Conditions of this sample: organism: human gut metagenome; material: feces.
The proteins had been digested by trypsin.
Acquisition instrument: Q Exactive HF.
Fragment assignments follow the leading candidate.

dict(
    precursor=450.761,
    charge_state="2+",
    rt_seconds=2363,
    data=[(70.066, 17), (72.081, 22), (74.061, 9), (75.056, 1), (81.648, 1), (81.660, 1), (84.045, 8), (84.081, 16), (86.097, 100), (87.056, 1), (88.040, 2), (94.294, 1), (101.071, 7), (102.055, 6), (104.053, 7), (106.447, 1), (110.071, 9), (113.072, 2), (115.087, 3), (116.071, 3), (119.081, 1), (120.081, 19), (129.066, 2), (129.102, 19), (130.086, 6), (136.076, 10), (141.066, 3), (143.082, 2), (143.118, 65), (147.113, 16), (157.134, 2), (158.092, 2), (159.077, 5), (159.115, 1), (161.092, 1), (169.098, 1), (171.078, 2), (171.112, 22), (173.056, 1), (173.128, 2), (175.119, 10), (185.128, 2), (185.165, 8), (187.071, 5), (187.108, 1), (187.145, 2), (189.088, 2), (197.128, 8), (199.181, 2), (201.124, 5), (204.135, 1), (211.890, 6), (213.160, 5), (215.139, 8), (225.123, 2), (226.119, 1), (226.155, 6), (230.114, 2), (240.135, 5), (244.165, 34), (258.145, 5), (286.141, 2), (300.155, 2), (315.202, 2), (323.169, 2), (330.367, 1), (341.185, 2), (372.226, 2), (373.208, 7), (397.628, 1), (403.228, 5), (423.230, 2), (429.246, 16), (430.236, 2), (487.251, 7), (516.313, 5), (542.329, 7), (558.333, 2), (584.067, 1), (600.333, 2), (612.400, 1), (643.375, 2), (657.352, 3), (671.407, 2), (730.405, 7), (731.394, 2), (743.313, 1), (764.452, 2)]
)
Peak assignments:
imm. P 70.066
imm. T 74.061
imm. K-NH3 84.081
imm. L/I 86.097
int. GA-CO 101.071
int. GA 129.066
y1-H2O+ 129.102
y1-NH3+ 130.086
a2+ 143.118
y1+ 147.113
int. ST-CO 161.092
int. AP 169.098
int. ST-H2O 171.078
b2+ 171.112
int. LS-CO 173.128
int. TL-CO 187.145
int. ST 189.088
int. TL-H2O 197.128
int. LS 201.124
int. TL 215.139
int. GAP 226.119
y2-H2O+ 226.155
b3-H2O+ 240.135
y2+ 244.165
b3+ 258.145
y3+ 315.202
b4-H2O+ 341.185
y4+ 372.226
y5+ 429.246
y6+ 542.329
y7+ 643.375
b8+ 657.352
y8+ 730.405
Best match: GLSTLGGAPK
Posterior probability: 99%
Chemical formula: C39H69N11O13
Bond coverage: 8 of 9
Order taken from the database: G1-L2